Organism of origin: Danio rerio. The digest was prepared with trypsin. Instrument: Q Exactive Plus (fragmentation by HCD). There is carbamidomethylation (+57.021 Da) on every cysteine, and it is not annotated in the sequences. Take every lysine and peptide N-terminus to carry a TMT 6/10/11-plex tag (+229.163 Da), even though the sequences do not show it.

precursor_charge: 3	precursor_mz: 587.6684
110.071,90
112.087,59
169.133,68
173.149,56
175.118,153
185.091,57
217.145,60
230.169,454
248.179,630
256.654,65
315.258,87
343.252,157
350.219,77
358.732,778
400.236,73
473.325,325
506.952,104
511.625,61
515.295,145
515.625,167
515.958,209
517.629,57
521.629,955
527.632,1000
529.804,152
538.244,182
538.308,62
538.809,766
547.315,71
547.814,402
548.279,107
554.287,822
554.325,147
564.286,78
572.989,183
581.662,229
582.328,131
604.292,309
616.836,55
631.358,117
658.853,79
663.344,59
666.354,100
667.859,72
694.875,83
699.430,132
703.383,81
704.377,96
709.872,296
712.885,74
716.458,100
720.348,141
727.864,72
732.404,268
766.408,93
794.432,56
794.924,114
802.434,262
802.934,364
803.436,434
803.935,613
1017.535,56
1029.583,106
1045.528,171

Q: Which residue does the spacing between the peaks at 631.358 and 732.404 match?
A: The step is 101.046; threonine (T) has residue mass 101.048 and matches it.

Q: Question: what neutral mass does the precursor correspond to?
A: The value is 1759.983 Da, the product of (m/z − 1.00728) and 3.

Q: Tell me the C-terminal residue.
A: Arginine (R)

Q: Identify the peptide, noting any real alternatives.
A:
1. LSSGGTPSEPSKR, almost certain

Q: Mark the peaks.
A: 112.087 -> Imm-R-NH3, 175.118 -> y1+, 230.169 -> cleaved tag, 315.258 -> a1+, 343.252 -> b1+, 350.219 -> y4-NH3++, 358.732 -> y4++, 515.295 -> y7++, 581.662 -> precursor-H2O+++, 631.358 -> b5+, 666.354 -> y11++, 699.430 -> y4-NH3+, 709.872 -> y12++, 716.458 -> y4+, 732.404 -> b6+, 1017.535 -> a9+, 1029.583 -> y7+, 1045.528 -> b9+

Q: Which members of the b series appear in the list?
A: b1, b5, b6 and b9.

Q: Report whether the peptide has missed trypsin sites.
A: 1 missed, following K12.